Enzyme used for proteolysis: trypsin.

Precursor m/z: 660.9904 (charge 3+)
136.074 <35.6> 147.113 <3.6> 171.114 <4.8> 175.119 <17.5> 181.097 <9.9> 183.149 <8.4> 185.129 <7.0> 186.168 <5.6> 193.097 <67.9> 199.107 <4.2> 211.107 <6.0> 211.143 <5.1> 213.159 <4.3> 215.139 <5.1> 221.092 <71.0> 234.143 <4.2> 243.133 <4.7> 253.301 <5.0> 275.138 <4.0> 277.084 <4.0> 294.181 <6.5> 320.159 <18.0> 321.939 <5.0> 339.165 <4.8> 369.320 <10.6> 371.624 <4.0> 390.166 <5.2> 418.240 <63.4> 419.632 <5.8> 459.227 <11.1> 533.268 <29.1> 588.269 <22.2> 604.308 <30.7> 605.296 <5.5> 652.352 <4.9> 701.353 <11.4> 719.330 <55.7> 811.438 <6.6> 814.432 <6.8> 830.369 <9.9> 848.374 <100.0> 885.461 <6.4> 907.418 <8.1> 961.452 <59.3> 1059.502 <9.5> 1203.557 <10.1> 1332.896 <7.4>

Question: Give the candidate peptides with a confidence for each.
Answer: GYVPTLM(ox)ELLEDADGSVR
How sure: very strong

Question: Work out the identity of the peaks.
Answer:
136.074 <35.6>[Imm-Y] 147.113 <3.6>[?] 171.114 <4.8>[int. PT-CO] 175.119 <17.5>[y1+] 181.097 <9.9>[int. PT-H2O] 183.149 <8.4>[?] 185.129 <7.0>[?] 186.168 <5.6>[?] 193.097 <67.9>[a2+] 199.107 <4.2>[int. PT] 211.107 <6.0>[?] 211.143 <5.1>[?] 213.159 <4.3>[?] 215.139 <5.1>[int. TL] 221.092 <71.0>[b2+] 234.143 <4.2>[?] 243.133 <4.7>[int. EL] 253.301 <5.0>[?] 275.138 <4.0>[?] 277.084 <4.0>[int. M(ox)E] 294.181 <6.5>[?] 320.159 <18.0>[b3+] 321.939 <5.0>[?] 339.165 <4.8>[?] 369.320 <10.6>[?] 371.624 <4.0>[?] 390.166 <5.2>[?] 418.240 <63.4>[y4+] 419.632 <5.8>[?] 459.227 <11.1>[int. PTLM(ox)] 533.268 <29.1>[y5+] 588.269 <22.2>[int. PTLM(ox)E] 604.308 <30.7>[y6+] 605.296 <5.5>[?] 652.352 <4.9>[?] 701.353 <11.4>[int. PTLM(ox)EL] 719.330 <55.7>[y7+] 811.438 <6.6>[?] 814.432 <6.8>[?] 830.369 <9.9>[y8-H2O+] 848.374 <100.0>[y8+] 885.461 <6.4>[?] 907.418 <8.1>[b8+] 961.452 <59.3>[y9+] 1059.502 <9.5>[?] 1203.557 <10.1>[?] 1332.896 <7.4>[?]

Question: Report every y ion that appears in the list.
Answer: y1, y4, y5, y6, y7, y8 and y9.

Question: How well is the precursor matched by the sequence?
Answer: We calculate m/z 660.9909, so the error is -0.8 ppm.

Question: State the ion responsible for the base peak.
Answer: The peak at m/z 848.374 is the ion y8+, which here means the last 8 residues (EDADGSVR), charge 1+.